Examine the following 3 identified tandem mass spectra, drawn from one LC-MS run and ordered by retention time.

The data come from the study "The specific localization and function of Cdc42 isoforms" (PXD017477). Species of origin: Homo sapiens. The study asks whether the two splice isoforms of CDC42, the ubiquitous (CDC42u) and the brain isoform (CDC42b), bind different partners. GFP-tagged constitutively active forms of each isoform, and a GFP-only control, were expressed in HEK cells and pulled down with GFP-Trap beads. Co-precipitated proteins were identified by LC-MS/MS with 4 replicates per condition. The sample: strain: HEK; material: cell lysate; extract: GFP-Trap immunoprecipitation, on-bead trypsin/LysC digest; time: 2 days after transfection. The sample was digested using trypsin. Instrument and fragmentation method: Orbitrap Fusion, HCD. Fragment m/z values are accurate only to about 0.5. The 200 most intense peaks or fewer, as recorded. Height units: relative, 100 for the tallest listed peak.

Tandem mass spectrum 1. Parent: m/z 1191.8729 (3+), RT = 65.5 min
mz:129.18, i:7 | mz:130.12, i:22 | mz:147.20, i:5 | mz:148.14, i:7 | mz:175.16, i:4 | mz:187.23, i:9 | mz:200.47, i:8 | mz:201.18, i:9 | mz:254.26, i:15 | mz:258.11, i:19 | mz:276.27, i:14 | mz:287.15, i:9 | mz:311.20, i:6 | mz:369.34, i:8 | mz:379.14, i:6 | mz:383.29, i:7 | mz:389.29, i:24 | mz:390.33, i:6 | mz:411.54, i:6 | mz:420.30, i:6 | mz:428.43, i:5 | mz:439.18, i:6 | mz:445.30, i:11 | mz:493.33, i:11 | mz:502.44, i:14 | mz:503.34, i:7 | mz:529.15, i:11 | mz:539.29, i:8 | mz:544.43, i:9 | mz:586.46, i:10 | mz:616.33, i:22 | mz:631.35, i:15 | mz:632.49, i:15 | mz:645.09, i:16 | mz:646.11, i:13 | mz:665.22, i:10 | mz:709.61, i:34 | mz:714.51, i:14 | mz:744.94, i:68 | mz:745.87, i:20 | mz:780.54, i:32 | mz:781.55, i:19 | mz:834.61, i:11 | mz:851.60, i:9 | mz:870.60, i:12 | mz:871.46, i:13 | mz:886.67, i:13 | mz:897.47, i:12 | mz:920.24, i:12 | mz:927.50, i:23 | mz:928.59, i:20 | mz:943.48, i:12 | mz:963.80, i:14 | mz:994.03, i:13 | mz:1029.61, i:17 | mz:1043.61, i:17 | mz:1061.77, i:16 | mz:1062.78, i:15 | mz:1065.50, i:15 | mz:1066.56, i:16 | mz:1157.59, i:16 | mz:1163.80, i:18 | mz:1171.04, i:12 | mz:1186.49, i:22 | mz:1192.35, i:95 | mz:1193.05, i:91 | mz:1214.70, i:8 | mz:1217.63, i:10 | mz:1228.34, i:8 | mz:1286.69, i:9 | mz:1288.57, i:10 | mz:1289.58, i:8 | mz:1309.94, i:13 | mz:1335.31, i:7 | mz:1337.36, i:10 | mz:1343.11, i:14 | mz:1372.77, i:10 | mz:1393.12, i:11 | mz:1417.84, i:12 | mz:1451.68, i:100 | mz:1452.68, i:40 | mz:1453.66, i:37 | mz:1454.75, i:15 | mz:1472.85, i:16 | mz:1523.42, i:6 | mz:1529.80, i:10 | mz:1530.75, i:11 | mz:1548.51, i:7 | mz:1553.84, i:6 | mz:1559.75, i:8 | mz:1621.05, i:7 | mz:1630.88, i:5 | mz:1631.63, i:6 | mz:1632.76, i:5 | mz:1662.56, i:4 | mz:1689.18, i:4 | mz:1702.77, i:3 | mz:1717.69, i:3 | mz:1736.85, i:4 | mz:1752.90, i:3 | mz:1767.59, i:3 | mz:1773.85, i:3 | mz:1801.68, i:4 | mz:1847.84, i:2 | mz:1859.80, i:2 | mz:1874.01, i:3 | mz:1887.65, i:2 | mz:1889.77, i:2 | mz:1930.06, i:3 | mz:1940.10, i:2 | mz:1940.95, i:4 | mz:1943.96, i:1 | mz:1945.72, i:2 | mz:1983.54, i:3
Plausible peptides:
* RPQFSPTGDCQAEAAAAANGTGGEEDDGPAAELLEK [very likely, 90%]
Fragment annotation: 130.12: y1-NH3, 147.20: y1, 254.26: b2, 258.11: y2-H2O, 276.27: y2, 389.29: y3, 390.33: y3+i, 502.44: y4, 616.33: b5, 631.35: y5, 645.09: b12^2, 709.61: b13^2, 744.94: b14^2, 780.54: b15^2, 851.60: b17^2, 870.60: y8, 871.46: b8, 927.50: y9, 1043.61: y22^2, 1157.59: y11, 1217.63: b11, 1286.69: y12, 1288.57: b12, 1289.58: b12+i, 1343.11: y28-H2O^2, 1523.42: y32^2, 1529.80: y15, 1530.75: y15+i, 1559.75: b15

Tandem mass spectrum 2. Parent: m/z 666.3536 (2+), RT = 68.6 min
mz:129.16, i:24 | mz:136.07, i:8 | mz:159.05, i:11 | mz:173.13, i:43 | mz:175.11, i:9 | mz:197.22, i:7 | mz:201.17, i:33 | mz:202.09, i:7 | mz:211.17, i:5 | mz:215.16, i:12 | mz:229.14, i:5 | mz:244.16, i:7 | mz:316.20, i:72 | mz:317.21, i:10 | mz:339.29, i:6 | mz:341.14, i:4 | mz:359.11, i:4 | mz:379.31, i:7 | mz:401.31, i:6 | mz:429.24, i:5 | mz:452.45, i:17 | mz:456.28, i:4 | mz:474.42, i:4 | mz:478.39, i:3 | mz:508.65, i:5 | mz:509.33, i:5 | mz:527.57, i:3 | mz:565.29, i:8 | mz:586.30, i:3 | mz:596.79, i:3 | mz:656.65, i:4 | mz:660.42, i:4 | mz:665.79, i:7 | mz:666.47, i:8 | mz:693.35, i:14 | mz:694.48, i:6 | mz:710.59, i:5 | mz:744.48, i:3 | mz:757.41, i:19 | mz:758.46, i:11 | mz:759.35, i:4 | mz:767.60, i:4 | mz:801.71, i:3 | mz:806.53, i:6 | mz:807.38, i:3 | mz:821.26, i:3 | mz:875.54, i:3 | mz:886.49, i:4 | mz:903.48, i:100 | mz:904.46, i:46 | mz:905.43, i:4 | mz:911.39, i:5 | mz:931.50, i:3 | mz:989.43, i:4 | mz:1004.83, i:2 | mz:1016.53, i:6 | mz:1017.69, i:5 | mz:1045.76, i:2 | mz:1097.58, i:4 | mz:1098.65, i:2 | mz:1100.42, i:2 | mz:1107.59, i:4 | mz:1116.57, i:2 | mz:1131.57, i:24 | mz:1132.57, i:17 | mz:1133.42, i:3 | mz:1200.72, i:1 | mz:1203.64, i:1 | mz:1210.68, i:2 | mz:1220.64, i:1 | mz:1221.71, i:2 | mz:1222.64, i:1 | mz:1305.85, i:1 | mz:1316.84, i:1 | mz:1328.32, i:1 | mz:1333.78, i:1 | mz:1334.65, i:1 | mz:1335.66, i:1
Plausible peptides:
* SIDLPIQSSLCR [very likely, 90%]
Fragment annotation: 173.13: a2, 175.11: y1, 201.17: b2, 316.20: b3, 401.31: a4, 429.24: b4, 452.45: y8^2, 478.39: y4, 565.29: y5, 693.35: y6, 694.48: y6+i, 806.53: y7, 807.38: y7+i, 886.49: y8-NH3, 903.48: y8, 904.46: y8+i, 1016.53: y9, 1017.69: y9+i, 1131.57: y10, 1132.57: y10+i

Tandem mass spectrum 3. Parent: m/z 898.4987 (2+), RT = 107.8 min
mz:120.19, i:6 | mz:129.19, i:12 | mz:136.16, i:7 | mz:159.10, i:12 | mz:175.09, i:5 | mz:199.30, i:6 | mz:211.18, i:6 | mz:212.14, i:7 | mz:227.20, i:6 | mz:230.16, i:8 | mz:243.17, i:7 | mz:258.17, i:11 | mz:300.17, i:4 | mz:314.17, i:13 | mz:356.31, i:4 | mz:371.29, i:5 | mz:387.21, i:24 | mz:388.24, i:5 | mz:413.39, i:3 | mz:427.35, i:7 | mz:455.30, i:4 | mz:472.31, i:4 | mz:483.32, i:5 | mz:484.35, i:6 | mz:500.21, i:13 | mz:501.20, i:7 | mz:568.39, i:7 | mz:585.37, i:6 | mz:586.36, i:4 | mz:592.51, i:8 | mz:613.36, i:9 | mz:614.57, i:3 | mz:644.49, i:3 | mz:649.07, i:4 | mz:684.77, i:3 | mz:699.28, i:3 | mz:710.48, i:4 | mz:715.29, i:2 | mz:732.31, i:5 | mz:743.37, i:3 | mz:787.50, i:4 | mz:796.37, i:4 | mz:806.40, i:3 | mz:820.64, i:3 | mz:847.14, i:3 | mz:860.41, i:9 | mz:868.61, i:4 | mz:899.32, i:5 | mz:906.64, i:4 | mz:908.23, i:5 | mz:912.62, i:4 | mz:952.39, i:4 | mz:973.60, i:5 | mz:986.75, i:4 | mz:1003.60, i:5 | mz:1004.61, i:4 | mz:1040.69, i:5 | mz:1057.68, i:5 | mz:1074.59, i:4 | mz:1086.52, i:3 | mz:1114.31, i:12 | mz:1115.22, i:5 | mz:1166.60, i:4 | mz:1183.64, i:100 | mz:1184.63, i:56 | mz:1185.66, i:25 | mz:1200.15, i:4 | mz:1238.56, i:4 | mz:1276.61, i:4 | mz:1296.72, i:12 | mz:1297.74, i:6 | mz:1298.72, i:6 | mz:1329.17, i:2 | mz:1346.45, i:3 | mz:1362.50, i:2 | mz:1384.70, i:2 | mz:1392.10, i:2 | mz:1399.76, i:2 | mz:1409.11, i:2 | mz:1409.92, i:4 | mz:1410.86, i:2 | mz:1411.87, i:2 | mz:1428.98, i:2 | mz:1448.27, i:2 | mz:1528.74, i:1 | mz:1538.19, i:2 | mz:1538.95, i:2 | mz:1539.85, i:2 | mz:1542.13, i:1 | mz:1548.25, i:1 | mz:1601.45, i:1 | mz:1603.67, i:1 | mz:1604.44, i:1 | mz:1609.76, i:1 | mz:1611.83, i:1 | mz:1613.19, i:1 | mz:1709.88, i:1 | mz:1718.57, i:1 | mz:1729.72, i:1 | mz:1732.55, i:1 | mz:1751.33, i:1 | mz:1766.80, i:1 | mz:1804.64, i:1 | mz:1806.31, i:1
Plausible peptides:
* WAELLPLLQQCQVVR [very likely, 90%]
Fragment annotation: 175.09: y1, 230.16: a2, 258.17: b2, 387.21: b3, 388.24: b3+i, 472.31: a4, 483.32: y4-H2O, 484.35: y4-NH3, 500.21: b4, 585.37: a5, 592.51: y10^2, 613.36: b5, 710.48: b6, 715.29: y6-NH3, 732.31: y6, 860.41: y7, 973.60: y8, 1086.52: y9, 1166.60: y10-NH3, 1183.64: y10, 1184.63: y10+i, 1296.72: y11, 1297.74: y11+i, 1409.92: y12, 1410.86: y12+i